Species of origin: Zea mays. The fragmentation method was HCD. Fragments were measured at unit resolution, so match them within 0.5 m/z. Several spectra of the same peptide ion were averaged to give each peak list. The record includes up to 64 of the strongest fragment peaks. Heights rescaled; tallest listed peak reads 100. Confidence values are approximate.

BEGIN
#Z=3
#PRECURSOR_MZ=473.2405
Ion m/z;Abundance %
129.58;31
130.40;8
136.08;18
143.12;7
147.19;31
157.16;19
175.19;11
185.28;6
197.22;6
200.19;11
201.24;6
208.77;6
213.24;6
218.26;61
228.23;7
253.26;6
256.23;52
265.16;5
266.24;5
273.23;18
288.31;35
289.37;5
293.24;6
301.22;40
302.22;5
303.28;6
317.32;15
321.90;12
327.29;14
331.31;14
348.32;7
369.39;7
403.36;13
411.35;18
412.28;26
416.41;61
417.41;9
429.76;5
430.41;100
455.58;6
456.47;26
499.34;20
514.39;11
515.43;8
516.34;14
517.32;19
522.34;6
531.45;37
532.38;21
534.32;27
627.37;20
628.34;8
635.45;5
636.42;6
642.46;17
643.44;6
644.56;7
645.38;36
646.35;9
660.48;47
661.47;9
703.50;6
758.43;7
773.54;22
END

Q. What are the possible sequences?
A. HYESQLEDLRK
Chance of being right: 0.99
Close rivals: none

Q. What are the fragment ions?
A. Imm-Y (136.08); y1 (147.19); y3 2+ (208.77); y4 2+ (266.24); a2 (273.23); b2 (301.22); y2 (303.28); y5-H2O 2+ (321.90); b3-H2O (412.28); y3 (416.41); y3 M+1 (417.41); b3 (430.41); b4-H2O (499.34); y4-NH3 (514.39); b4 (517.32); y4 (531.45); b5-H2O or b10-H2O 2+ (627.37); b10 2+ (636.42); y5-H2O (642.46); b5 (645.38); b5 M+1 (646.35); y5 (660.48); y5 M+1 (661.47); b6 (758.43); y6 (773.54)

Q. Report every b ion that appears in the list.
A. b2, b3, b4, b5, b6 and b10.

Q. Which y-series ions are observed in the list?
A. y1, y2, y3, y4, y5 and y6.

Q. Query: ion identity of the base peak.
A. At m/z 430.41 the ion is b3, which denotes the first 3 residues (HYE), charge 1+.